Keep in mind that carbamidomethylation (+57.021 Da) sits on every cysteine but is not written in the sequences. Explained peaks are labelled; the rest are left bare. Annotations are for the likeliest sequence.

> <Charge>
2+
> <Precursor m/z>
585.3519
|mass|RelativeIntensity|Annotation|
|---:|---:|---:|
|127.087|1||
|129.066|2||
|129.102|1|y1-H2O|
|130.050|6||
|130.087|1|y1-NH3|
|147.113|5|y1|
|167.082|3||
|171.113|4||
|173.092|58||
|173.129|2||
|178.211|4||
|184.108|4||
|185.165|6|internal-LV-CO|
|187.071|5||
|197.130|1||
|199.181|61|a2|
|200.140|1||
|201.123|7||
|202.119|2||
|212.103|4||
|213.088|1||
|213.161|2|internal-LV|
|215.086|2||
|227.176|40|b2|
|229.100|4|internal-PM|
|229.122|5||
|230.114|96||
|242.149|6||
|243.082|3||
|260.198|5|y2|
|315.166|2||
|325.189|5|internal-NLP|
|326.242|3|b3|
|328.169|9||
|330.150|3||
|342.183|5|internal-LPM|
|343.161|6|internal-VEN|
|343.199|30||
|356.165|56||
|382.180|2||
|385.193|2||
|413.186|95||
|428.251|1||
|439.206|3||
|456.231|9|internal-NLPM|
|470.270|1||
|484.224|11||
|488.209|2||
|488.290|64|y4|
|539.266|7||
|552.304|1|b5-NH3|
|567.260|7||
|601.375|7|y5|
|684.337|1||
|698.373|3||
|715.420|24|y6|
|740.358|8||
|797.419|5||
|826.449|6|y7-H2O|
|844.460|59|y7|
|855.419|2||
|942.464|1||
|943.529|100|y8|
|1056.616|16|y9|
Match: LLVENLPMIK
P(correct): 99%
Mods: none
Calculated monoisotopic mass: 1168.6890 Da
Share of listed intensity explained: 48%
Bonds covered: 8 of 9
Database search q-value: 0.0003
Protein: Uncharacterized protein LOC113507617 (LOC113507617, A0A7E5X1D7)
Position in protein: 619-628
Species: Trichoplusia ni
Precursor neutral mass: 1168.689 Da
Residues whose order the peaks leave open: P7-M8

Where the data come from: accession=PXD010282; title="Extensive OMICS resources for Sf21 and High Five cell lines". Species listed for the study: Spodoptera frugiperda and Trichoplusia ni. The sample: strain: High Five; material: cells; extract: tryptic peptides, high pH reversed-phase prefractionated; method: MaxQuant Andromeda peak list, HCD FTMS. Peptides were produced with trypsin as the protease. These are deconvoluted peaks, so an ion of higher charge, the precursor included, can appear at its 1+ m/z.